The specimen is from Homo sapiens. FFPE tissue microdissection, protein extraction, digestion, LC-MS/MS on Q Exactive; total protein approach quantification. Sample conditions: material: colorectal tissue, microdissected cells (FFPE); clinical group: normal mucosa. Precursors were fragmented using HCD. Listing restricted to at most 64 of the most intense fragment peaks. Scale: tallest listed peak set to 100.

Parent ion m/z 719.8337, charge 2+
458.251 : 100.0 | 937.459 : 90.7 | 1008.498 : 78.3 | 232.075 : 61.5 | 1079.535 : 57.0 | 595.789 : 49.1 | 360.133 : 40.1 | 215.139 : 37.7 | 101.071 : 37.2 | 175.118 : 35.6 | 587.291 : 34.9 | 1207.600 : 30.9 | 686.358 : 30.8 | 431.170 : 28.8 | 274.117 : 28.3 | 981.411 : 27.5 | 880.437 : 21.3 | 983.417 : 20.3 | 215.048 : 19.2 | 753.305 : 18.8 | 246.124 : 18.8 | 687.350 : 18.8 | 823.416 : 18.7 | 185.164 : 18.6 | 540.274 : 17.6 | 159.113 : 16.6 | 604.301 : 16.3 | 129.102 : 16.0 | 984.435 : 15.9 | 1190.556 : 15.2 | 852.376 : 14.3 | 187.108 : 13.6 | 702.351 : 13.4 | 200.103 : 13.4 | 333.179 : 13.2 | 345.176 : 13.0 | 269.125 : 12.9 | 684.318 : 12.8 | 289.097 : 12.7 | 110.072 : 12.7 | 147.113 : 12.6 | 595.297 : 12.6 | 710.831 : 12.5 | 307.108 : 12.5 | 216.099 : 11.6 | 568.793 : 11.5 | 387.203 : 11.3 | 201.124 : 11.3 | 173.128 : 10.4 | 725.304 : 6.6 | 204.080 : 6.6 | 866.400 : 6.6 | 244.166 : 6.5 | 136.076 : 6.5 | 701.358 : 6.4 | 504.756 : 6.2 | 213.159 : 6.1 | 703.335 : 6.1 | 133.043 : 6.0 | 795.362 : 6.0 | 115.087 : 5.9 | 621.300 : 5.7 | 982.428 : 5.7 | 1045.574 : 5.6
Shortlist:
* AC[Carbamidomethyl]QAAGGHVEPWR 99%
Modified residues: carbamidomethylation on C2
Elemental formula: C61H91N21O18S
Explained intensity: 68%
Cleavages seen: 11 of 12
Taxon: Homo sapiens
Neutral mass: 1437.653 Da
Residues whose order the peaks leave open: P11-W12
Peak identities:
| m/z | ion |
|---|---|
| 175.12 | y1 |
| 458.25 | y3 |
| 587.29 | y4 |
| 686.36 | y5 |
| 823.42 | y6 |
| 880.44 | y7 |
| 937.46 | y8 |
| 1008.50 | y9 |
| 504.76 | y9^2+ |
| 1079.54 | y10 |
| 540.27 | y10^2+ |
| 1207.60 | y11 |
| 604.30 | y11^2+ |
| 684.32 | y12^2+ |
| 232.08 | b2 |
| 360.13 | b3 |
| 431.17 | b4 |
| 753.31 | b8 |
| 852.38 | b9 |
| 981.41 | b10 |
| 1190.56 | y11-17 |
| 595.30 | y11-18^2+ |
| 595.79 | y11-17^2+ |
| 204.08 | a2 |
| 710.83 | parent-18^2+ |
| 200.10 | internal QA |
| 289.10 | internal C[Carbamidomethyl]Q |
| 101.07 | immonium Q |
| 110.07 | immonium H |
| 133.04 | immonium C(cam) |